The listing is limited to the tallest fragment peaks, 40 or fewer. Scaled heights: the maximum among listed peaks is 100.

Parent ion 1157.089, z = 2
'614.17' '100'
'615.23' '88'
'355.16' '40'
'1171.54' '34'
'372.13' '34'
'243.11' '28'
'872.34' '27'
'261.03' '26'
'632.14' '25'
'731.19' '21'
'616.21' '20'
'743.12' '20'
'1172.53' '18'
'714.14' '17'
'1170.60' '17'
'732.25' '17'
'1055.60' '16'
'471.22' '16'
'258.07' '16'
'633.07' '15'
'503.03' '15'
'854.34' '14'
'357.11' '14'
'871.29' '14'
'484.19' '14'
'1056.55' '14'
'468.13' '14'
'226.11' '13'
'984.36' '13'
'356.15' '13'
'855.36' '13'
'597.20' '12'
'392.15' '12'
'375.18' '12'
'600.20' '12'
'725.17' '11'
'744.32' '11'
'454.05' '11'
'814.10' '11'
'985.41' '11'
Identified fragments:
243.11	b2-H2O or y2-NH3
261.03	b2
357.11	b3-H2O
375.18	b3
503.03	b4
597.20	y5-NH3
614.17	y5
632.14	b5
714.14	b6-NH3
731.19	b6
743.12	y6
854.34	y7-NH3
871.29	y7
984.36	y8
1055.60	y9
1170.60	y10
Proposed peptide: MENQEVVLSIDAIQEPEQIK
Match probability: 99%
PTMs: none
Elemental formula: C99H165N25O36S
Calculated monoisotopic mass: 2312.1570 Da
Bonds covered: 11 of 19
Protein: Intracellular proteinase inhibitor (ipi, P39804)
Protein positions: 1-20
Taxon: Bacillus subtilis
Observed mass: 2312.163 Da

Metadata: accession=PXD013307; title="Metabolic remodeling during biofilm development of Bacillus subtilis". Sampled organism(s): Bacillus subtilis subsp. subtilis NCIB 3610 = ATCC 6051 = DSM 10. Sample details: strain: NCIB 3610; material: pellicle biofilm cells; time: 32 h. The protease used was trypsin. Peptides were fragmented with HCD. Low-resolution MS/MS; allow 0.5 m/z on fragment masses.